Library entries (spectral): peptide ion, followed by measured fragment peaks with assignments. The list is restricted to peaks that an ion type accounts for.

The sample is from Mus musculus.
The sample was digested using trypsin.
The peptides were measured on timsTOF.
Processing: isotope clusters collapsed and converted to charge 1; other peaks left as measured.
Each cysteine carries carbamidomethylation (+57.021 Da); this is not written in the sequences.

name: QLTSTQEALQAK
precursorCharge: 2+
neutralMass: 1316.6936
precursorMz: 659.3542
mzs: [1076.560,975.514,888.474,787.427,650.353,530.335,346.208,326.171,242.150,225.122,224.139,218.151,214.155,201.124,200.139,147.113,130.087,129.103,102.055,101.071]
intensities: [50,23,15,17,45,14,17,18,33,18,15,27,70,26,22,50,21,100,30,44]
label: ["y10","y9","y8","y7","prec-18^2","y5","y3","b3-17","b2","b2-17","b2-18","y2","a2","y2-17","y2-18","y1","y1-17","y1-18","immonium E","a1"]
Estimated confidence: 99%

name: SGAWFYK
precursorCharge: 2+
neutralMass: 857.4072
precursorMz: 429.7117
mzs: [643.323,457.245,310.177,216.098,159.092,147.113,145.061,136.076,130.087,129.103,120.081,117.066,84.082,60.045]
intensities: [4,6,13,4,11,35,25,100,15,33,30,16,29,27]
label: ["y4","y3","y2","b3","immonium W","y1","b2","immonium Y","y1-17","y1-18","immonium F","a2","immonium K-17","a1"]
Estimated confidence: 99%